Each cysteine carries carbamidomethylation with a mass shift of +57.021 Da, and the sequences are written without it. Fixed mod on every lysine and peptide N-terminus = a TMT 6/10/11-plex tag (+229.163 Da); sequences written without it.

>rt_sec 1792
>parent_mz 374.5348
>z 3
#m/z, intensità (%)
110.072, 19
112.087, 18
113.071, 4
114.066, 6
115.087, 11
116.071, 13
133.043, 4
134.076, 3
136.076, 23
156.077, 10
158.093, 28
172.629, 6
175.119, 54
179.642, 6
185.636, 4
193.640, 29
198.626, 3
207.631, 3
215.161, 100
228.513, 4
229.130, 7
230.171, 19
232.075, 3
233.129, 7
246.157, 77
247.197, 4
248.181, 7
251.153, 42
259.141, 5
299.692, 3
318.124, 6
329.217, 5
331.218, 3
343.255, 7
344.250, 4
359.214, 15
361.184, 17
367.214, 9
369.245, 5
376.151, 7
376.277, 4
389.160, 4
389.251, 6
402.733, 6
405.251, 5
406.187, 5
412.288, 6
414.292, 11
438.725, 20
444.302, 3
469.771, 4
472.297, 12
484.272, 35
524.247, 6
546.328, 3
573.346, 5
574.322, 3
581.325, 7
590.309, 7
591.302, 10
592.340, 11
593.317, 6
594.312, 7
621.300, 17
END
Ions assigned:
mz,ion
175.119,y1+ +R
246.157,y2+ +A
361.184,y3+ +D
524.247,y4+ +Y
621.300,y5+ +P
193.640,b1++ +R
251.153,b2++ +D
438.725,b5++ +PYD
158.093,y1-NH3+
229.130,y2-NH3+
484.272,b2-NH3+
581.325,b3-NH3+
376.151,internal-DPY
112.087,Imm-R-NH3
136.076,Imm-Y
230.171,tag ion
Shortlist:
- RDPYDAR (very high, 99%)
Calculated mass: 1120.5828 Da
Precursor mass error: -0.2 ppm
Matched intensity: 51%
Bonds covered: 6 of 6
Protein: Acyl-CoA desaturase 1 (OLE1, P21147)
Residues: 209-215
Observed mass: 1120.583 Da
Cleavage: one end was not made by the enzyme
Order not fixed by the main ion series: none

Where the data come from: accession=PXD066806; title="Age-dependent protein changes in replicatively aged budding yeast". Sample origin: Saccharomyces cerevisiae. Sample details: strain: BY4743 (diploid); material: isolated nuclei. Protein cleavage by trypsin. The instrument in this experiment was Q Exactive.